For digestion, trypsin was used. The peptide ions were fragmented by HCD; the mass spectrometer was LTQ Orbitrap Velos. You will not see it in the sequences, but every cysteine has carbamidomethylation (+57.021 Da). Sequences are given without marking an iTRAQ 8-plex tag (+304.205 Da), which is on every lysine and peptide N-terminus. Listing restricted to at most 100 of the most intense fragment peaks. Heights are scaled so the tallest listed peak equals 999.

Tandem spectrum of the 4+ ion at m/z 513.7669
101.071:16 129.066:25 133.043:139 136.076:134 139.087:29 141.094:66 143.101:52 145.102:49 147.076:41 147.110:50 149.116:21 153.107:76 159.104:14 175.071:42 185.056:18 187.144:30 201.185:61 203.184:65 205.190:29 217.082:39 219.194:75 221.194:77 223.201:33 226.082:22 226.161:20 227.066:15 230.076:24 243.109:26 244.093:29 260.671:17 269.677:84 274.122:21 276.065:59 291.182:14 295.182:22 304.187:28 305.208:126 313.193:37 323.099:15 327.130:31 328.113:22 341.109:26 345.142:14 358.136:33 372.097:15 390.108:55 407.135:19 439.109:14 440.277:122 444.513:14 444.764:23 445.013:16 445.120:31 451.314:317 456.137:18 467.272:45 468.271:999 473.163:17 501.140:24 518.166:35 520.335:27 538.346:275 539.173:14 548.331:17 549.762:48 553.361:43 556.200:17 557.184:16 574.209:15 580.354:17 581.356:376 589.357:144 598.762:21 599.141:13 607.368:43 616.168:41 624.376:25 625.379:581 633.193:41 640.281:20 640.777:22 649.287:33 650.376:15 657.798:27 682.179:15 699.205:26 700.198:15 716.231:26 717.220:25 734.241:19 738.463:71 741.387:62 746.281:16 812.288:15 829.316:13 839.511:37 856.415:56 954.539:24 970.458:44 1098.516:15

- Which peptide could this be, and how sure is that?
  YICDNQDTISSK 99%

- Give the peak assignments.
  imm Q (101.071), imm C(cam) (133.043), imm Y (136.076), int(SS-CO) (147.076), int(SS) (175.071), int(DT) (217.082), y1++ (226.161), int(DN) (230.076), int(NQ) (243.109), int(QD) (244.093), y2-H2O++ (260.671), y2++ (269.677), int(IC) (274.122), int(CD) (276.065), y3-H2O++ (304.187), whole tag (305.208), y3++ (313.193), int(QDT-H2O) (327.130), int(QDT) (345.142), int(DNQ) (358.136), int(CDN) (390.108), a1 (440.277), y1 (451.314), b1 (468.271), int(DNQD) (473.163), int(CDNQ) (518.166), y2-H2O (520.335), y2 (538.346), a2 (553.361), b2 (581.356), y3-H2O (607.368), y3 (625.379), y4 (738.463), b3 (741.387), y5 (839.511), b4 (856.415), y6 (954.539), b5 (970.458), b6 (1098.516)